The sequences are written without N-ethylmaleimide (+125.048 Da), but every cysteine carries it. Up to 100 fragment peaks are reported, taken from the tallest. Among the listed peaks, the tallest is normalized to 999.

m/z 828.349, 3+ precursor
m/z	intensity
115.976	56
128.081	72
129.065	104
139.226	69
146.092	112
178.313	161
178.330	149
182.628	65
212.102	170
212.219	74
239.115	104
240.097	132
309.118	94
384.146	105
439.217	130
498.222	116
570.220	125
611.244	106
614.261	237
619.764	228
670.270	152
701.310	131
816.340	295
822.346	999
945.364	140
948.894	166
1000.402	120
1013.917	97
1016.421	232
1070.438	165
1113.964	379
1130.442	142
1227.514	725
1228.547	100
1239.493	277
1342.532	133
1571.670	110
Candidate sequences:
  QQSGWSTHTQDPNAEDFDYEK [secure]
Mods: none
Chemical formula: C106H147N29O41
Calculated monoisotopic mass: 2482.0309 Da
Share of listed intensity explained: 73%
Bonds covered: 9 of 20
Precursor neutral mass: 2482.025 Da
Order taken from the database: G4-W5, S6-Q10, P12-N13, A14-E15, F17-D18, Y19-K21
Fragment ions:
212.102: internal PN
239.115: b2-18
240.097: b2-17
384.146: b4-17
439.217: y3
498.222: b9-18^2+
570.220: b5-17
614.261: y10^2+
619.764: b11-18^2+
701.310: y5
816.340: y6
822.346: precursor-18^3+
948.894: y16^2+
1013.917: b18-18^2+
1016.421: y8
1070.438: y18^2+
1113.964: y19^2+
1227.514: y10
1239.493: b11-17
1342.532: y11

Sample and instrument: The study covers Yarrowia lipolytica and Rhodotorula toruloides. The sample: strain: IFO0880; material: cells; method: label-free data-dependent acquisition, Orbitrap Fusion Lumos. Proteins were proteolysed with trypsin. Precursor fragmentation: HCD.